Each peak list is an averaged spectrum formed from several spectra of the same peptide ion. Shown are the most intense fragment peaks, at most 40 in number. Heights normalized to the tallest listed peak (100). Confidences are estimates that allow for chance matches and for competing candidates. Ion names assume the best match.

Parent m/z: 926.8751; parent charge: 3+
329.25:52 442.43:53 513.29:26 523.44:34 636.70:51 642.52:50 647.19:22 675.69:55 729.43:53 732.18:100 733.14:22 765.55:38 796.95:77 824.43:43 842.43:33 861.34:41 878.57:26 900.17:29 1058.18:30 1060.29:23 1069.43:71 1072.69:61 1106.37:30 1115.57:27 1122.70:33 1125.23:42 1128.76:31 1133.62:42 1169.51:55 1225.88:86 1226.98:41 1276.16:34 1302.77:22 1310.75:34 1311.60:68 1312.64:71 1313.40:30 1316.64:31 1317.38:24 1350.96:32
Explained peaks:
mz,ion
523.44,y(2) +FK[TMT6plex]
636.70,y(3) +L
765.55,y(4) +E
1122.70,y(5) +K[TMT6plex]
647.19,y(7)++ +GL
675.69,y(8)++ +G
732.18,y(9)++ +I
796.95,y(10)++ +E
861.34,y(11)++ +E
1069.43,y(15)++
1133.62,y(16)++ +E
1169.51,y(17)++ +A
1225.88,y(18)++ +I
329.25,b(1) +[TMT6plex]-V
442.43,b(2) +I
513.29,b(3) +A
642.52,b(4) +E
729.43,b(5) +S
842.43,b(6) +L
1316.64,b(10)
1128.76,b(17)++
1060.29,y(15)-H2O++
Plausible peptides:
1) [TMT6plex]-VIAESLSEEEIGGLK[TMT6plex]ELFK[TMT6plex] 99%
Modified residues: a TMT 6/10/11-plex tag on the N-terminus, a TMT 6/10/11-plex tag on K15 and a TMT 6/10/11-plex tag on K19
Formula: C118[13C]12H215N24[15N]3O38
Theoretical neutral mass: 2777.6035 Da
Intensity explained: 61%
Order taken from the database: S7-E8, G13-L14, F18-K19

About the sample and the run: The material is from Zea mays. Precursor fragmentation: CID. Fragments were measured at unit resolution, so match them within 0.5 m/z.